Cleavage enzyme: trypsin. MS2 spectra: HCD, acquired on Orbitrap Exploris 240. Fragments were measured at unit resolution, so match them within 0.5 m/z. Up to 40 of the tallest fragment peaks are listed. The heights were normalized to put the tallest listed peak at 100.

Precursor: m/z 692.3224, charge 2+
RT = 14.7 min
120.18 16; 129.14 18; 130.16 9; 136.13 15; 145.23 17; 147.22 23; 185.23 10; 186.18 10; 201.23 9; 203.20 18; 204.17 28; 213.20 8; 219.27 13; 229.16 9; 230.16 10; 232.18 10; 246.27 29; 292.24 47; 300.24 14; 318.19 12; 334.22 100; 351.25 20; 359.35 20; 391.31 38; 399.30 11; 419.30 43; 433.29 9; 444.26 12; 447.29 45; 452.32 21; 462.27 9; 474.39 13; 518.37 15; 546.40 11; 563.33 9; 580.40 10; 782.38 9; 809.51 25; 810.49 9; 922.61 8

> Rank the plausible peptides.
- SGSDDLTQQTFGK, very high

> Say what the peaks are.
{"y(1)": 147.22, "y(3)": 351.25, "y(4)": 452.32, "y(5)": 580.40, "y(7)": 809.51, "y(8)": 922.61, "b(2)": 145.23, "b(3)": 232.18, "b(5)": 462.27, "y(1)-H2O": 129.14, "y(2)-H2O": 186.18, "y(3)-NH3": 334.22, "y(5)-NH3": 563.33, "b(5)-H2O": 444.26, "y(2) or a(3)": 204.17, "Imm-F": 120.18, "y(7) 13C": 810.49}